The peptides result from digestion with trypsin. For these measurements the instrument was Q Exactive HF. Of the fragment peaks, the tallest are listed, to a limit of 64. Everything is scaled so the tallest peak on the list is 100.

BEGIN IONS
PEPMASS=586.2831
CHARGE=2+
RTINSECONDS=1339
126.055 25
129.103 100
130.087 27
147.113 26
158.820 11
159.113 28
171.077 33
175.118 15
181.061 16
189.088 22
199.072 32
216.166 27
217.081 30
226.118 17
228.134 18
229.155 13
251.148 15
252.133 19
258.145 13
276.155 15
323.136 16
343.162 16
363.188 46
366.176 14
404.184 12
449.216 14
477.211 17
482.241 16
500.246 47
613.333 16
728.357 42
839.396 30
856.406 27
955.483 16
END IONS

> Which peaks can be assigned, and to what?
y1-H2O = 129.103, y1-NH3 = 130.087, y1 = 147.113, a2 = 189.088, b2-H2O = 199.072, b2 = 217.081, int(VQ) = 228.134, int(LH) = 251.148, y2-H2O = 258.145, y2 = 276.155, int(VQD) = 343.162, y3 = 363.188, int(DLH) = 366.176, y4-H2O = 482.241, y4 = 500.246, y5 = 613.333, y6 = 728.357, y7-NH3 = 839.396, y7 = 856.406, y8 = 955.483

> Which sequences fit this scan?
{"ESVQDLHSEK": "99%"}

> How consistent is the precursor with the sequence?
Error 0.0 ppm vs. calculated m/z 586.2831.

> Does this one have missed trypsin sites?
No missed cleavages.